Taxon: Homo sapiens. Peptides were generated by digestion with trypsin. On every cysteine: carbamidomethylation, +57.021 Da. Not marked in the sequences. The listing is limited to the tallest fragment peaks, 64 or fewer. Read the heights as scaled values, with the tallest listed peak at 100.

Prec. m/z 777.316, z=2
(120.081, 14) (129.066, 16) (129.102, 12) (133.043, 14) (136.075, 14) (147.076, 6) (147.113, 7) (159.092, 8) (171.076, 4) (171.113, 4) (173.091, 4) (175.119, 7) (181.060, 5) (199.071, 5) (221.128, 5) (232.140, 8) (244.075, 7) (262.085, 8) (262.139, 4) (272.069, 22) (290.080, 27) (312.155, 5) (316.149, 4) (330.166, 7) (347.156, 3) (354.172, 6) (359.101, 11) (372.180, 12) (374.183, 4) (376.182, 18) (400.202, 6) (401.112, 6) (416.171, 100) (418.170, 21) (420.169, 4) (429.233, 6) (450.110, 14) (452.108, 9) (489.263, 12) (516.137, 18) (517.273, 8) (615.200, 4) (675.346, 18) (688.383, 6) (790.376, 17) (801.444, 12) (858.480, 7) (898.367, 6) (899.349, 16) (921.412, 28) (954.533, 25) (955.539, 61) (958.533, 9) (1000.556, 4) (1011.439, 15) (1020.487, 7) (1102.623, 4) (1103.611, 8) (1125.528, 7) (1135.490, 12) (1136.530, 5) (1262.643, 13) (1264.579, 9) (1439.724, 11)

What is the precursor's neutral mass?
The neutral mass is 1552.617 Da, from (m/z − 1.00728) × 2.

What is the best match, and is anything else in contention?
1. ECEDVMDWINDK [confident, 99%]

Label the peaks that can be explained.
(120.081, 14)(none) (129.066, 16)(none) (129.102, 12)(y(1)-H2O) (133.043, 14)(imm C(cam)) (136.075, 14)(none) (147.076, 6)(none) (147.113, 7)(y(1)) (159.092, 8)(imm W) (171.076, 4)(none) (171.113, 4)(none) (173.091, 4)(none) (175.119, 7)(none) (181.060, 5)(none) (199.071, 5)(none) (221.128, 5)(none) (232.140, 8)(none) (244.075, 7)(none) (262.085, 8)(a(2)) (262.139, 4)(y(2)) (272.069, 22)(b(2)-H2O) (290.080, 27)(b(2)) (312.155, 5)(none) (316.149, 4)(none) (330.166, 7)(none) (347.156, 3)(none) (354.172, 6)(none) (359.101, 11)(none) (372.180, 12)(none) (374.183, 4)(none) (376.182, 18)(y(3)) (400.202, 6)(none) (401.112, 6)(b(3)-H2O) (416.171, 100)(none) (418.170, 21)(none) (420.169, 4)(none) (429.233, 6)(none) (450.110, 14)(none) (452.108, 9)(none) (489.263, 12)(y(4)) (516.137, 18)(b(4)-H2O) (517.273, 8)(none) (615.200, 4)(b(5)-H2O) (675.346, 18)(y(5)) (688.383, 6)(none) (790.376, 17)(y(6)) (801.444, 12)(none) (858.480, 7)(none) (898.367, 6)(none) (899.349, 16)(none) (921.412, 28)(y(7)) (954.533, 25)(none) (955.539, 61)(none) (958.533, 9)(none) (1000.556, 4)(none) (1011.439, 15)(none) (1020.487, 7)(y(8)) (1102.623, 4)(none) (1103.611, 8)(none) (1125.528, 7)(none) (1135.490, 12)(y(9)) (1136.530, 5)(none) (1262.643, 13)(none) (1264.579, 9)(none) (1439.724, 11)(none)

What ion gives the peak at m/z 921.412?
The peak at m/z 921.412 belongs to y(7), i.e. the last 7 residues (MDWINDK), charge 1+.

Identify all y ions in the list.
y1, y2, y3, y4, y5, y6, y7, y8 and y9.

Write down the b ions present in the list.
b2.